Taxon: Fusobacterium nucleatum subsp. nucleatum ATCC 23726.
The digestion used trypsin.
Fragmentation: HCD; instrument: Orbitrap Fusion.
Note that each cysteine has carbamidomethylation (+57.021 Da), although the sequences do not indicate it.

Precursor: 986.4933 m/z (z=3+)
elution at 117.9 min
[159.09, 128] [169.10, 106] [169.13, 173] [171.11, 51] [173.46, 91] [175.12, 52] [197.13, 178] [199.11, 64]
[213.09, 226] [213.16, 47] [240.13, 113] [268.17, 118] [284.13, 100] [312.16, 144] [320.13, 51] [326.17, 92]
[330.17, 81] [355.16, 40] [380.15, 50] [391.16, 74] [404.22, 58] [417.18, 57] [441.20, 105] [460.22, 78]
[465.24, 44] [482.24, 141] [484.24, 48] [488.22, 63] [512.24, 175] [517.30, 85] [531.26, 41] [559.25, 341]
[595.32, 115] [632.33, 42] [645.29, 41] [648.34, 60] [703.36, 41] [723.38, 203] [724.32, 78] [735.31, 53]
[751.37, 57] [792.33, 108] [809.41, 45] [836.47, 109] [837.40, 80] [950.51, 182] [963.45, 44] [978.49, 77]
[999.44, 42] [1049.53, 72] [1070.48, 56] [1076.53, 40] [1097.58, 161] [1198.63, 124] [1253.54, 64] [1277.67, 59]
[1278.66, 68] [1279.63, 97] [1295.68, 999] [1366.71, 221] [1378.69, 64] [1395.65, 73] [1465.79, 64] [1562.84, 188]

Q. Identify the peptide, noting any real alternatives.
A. GFDPAAPDVEAPDLPVAPTFNIQLGSYR (0.99)

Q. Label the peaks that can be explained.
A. 169.10 (int. PA) | 169.13 (int. PV-28) | 171.11 (int. VA) | 175.12 (y1) | 197.13 (int. PV) | 199.11 (int. PT) | 213.09 (int. DP) | 240.13 (int. PAA) | 268.17 (int. PVA) | 284.13 (int. DPA) | 312.16 (int. PDV) | 320.13 (b3) | 326.17 (int. PDL) | 355.16 (int. DPAA) | 417.18 (b4) | 441.20 (int. PDVE) | 460.22 (a5) | 482.24 (y4) | 488.22 (b5) | 512.24 (int. PDVEA) | 531.26 (a6) | 559.25 (b6) | 595.32 (y5) | 648.34 (y11^2+) | 723.38 (y6) | 836.47 (y7) | 950.51 (y8) | 999.44 (b10) | 1070.48 (b11) | 1097.58 (y9) | 1198.63 (y10) | 1277.67 (y11-18) | 1278.66 (y11-17) | 1295.68 (y11) | 1366.71 (y12) | 1395.65 (b14) | 1465.79 (y13) | 1562.84 (y14)

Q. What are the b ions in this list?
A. b3, b4, b5, b6, b10, b11 and b14.

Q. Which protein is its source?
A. Autotransporter beta-domain protein (HMPREF0397_1283, D5RDJ8), residues 240 to 267.

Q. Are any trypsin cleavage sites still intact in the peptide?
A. None.